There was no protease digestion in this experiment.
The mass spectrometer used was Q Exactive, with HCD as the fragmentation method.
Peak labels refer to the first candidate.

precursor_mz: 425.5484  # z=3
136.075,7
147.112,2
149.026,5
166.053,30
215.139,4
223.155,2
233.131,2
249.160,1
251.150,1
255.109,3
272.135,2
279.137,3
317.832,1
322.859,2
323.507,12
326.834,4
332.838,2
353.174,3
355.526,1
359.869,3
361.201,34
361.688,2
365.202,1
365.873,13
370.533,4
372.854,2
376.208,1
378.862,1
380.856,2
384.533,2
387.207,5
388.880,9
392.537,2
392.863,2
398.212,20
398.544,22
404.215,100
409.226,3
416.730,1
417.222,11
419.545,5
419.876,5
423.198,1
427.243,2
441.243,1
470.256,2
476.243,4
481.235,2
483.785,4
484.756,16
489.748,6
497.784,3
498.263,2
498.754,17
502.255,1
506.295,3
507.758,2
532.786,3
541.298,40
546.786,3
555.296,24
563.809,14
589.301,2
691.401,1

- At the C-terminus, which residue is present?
  Methionine, i.e. M.

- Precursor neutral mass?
  Result 1273.623 Da; calc: (m/z − 1.00728) × 3.

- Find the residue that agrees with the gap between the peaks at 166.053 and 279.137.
  Between the peaks lies a gap of 113.084, matching leucine or isoleucine (L/I), for which the residue mass is 113.084.

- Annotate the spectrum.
  166.053: y1, 279.137: y2, 502.255: y7^2+, 387.207: y8^3+, 272.135: b2, 353.174: b5^2+, 417.222: b6^2+, 498.754: b7^2+, 555.296: b8^2+, 215.139: y2-CH4SO, 506.295: y4-CH4SO, 470.256: y7-CH4SO^2+, 255.109: b2-NH3, 489.748: b7-H2O^2+, 546.786: b8-NH3^2+, 404.215: p-CH4SO^3+, 419.545: p-H2O^3+, 419.876: p-NH3^3+, 136.075: imm(Y)

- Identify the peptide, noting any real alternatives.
  - DRYNRKYLM(ox) [99%]